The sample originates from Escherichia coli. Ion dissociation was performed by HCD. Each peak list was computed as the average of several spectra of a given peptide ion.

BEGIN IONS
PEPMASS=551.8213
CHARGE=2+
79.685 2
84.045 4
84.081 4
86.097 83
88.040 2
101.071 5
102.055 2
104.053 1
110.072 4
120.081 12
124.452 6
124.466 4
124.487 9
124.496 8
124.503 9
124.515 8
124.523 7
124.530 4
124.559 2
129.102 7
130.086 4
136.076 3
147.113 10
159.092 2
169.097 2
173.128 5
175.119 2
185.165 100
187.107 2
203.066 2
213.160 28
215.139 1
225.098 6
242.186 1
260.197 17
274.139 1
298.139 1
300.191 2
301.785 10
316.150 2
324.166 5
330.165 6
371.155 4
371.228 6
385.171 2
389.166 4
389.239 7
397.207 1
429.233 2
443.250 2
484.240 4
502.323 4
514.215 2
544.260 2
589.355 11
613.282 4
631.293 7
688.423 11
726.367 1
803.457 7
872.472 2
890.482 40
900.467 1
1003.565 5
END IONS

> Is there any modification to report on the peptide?
No, nothing to report.

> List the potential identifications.
VLSDVSLELK
Confidence: secure, 99%
Lower-ranked matches: none

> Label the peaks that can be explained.
- 147.113: y1
- 260.197: y2
- 389.239: y3
- 502.323: y4
- 589.355: y5
- 688.423: y6
- 803.457: y7
- 890.482: y8
- 1003.565: y9
- 213.160: b2
- 300.191: b3
- 129.102: y1-H2O
- 130.086: y1-NH3
- 242.186: y2-H2O
- 371.228: y3-H2O
- 872.472: y8-H2O
- 397.207: b4-H2O
- 185.165: a2
- 169.097: int VS-H2O
- 187.107: int VS
- 203.066: int SD
- 298.139: int LSD-H2O
- 316.150: int LSD
- 330.165: int SLE
- 389.166: int SDVS
- 429.233: int VSLE
- 443.250: int SLEL
- 84.045: Imm-E-H2O
- 84.081: Imm-K-NH3
- 86.097: Imm-L/I
- 88.040: Imm-D
- 102.055: Imm-E

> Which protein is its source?
Zinc import ATP-binding protein ZnuC (znuC, P0A9X1), residues 19 to 28.

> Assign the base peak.
Identity of m/z 185.165: a2 - the first 2 residues (VL), charge 1+, minus CO.

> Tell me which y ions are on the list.
y1, y2, y3, y4, y5, y6, y7, y8 and y9.